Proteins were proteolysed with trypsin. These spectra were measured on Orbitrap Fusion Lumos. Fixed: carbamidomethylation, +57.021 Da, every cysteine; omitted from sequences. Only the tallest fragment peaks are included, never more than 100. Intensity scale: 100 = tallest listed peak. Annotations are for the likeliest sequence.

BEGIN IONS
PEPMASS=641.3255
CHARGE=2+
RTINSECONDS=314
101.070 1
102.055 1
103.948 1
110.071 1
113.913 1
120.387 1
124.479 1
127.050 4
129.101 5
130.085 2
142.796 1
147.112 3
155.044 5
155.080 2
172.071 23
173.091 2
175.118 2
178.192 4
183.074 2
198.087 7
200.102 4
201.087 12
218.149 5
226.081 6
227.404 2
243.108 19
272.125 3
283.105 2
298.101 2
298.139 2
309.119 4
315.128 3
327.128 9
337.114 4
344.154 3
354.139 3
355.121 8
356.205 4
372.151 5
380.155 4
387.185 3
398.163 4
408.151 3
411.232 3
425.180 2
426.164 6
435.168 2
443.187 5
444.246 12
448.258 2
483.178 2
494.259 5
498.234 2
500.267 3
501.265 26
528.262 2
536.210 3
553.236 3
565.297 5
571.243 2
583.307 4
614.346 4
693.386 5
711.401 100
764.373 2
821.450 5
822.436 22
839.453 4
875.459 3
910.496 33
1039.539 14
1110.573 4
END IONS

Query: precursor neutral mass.
Subtract 1.00728 from the m/z and multiply the result by 2: 1280.636 Da.

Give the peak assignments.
[(711.401, "y7"), (910.496, "y9"), (501.265, "y5"), (172.071, "b2"), (822.436, "y8-17"), (243.108, "b3"), (1039.539, "y10"), (444.246, "y4"), (201.087, "int(AE)"), (355.121, "b4-17"), (426.164, "b5-17"), (226.081, "b3-17"), (218.149, "y2"), (155.044, "b2-17"), (693.386, "y7-18"), (129.101, "y1-18"), (565.297, "int(PLGPEA)"), (372.151, "b4"), (821.450, "y8-18"), (494.259, "int(PLGPE)"), (443.187, "b5"), (1110.573, "y11"), (200.102, "int(AQ)"), (614.346, "y6"), (839.453, "y8"), (356.205, "y7^2+"), (354.139, "b4-18"), (344.154, "a4"), (553.236, "b6-18"), (147.112, "y1"), (272.125, "int(AEA)"), (411.232, "y8-18^2+"), (315.128, "int(NAE)"), (425.180, "b5-18"), (571.243, "b6"), (130.085, "y1-17"), (173.091, "int(AE-28)"), (155.080, "int(GP)"), (298.139, "int(PEA)"), (183.074, "int(AE-18)"), (101.070, "imm. Q"), (102.055, "imm. E")]

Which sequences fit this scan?
GNAEAQPLGPEAK
Posterior probability: 0.99